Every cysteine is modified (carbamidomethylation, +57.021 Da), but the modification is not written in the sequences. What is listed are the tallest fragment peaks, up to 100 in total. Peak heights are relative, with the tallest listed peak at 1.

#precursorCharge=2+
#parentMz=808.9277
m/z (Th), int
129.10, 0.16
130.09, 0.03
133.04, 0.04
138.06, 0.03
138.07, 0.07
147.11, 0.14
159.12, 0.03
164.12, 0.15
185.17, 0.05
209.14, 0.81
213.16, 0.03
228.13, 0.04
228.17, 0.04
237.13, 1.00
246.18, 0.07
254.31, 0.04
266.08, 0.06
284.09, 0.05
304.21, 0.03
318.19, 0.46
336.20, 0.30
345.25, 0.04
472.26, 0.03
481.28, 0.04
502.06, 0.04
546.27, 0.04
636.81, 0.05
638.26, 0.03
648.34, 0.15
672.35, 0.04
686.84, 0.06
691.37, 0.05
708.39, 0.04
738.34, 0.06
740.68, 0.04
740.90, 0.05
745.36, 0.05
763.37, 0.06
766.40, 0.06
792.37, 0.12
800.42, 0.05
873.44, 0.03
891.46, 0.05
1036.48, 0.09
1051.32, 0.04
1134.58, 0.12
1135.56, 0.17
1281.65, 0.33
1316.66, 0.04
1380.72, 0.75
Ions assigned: 147.11: y1+ +K; 246.18: y2+ +V; 345.25: y3+ +V; 648.34: y6+ +GMD; 763.37: y7+ +D; 891.46: y8+ +K; 1134.58: y11+ +GSV; 1281.65: y12+ +F; 1380.72: y13+ +V; 237.13: b2+ +HV; 336.20: b3+ +V; 636.81: b12++; 129.10: y1-H2O+; 130.09: y1-NH3+; 228.17: y2-H2O+; 745.36: y7-H2O+; 873.44: y8-H2O+; 318.19: b3-H2O+; 708.39: b7-H2O+; 209.14: a2+
First choice: HVVFGSVKDGMDVVK
Match confidence: 99%
Alternative assignments: none in contention
Formula: C72H117N19O21S
Monoisotopic mass: 1615.8392 Da
Share of listed intensity explained: 74%
Protein: Peptidyl-prolyl cis-trans isomerase (NEMVEDRAFT_v1g237586, A7SXN2)
Position in protein: 125-139
Organism: Nematostella vectensis
Order not fixed by the main ion series: H1-V2, G5-V7, G10-D12

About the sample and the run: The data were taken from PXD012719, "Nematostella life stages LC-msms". The biological source of the sample is Nematostella vectensis. Enzymatic digestion was performed using trypsin. Measurements were performed with Q Exactive as the instrument. Fragments with a clear isotope pattern were recalculated as singly charged ions.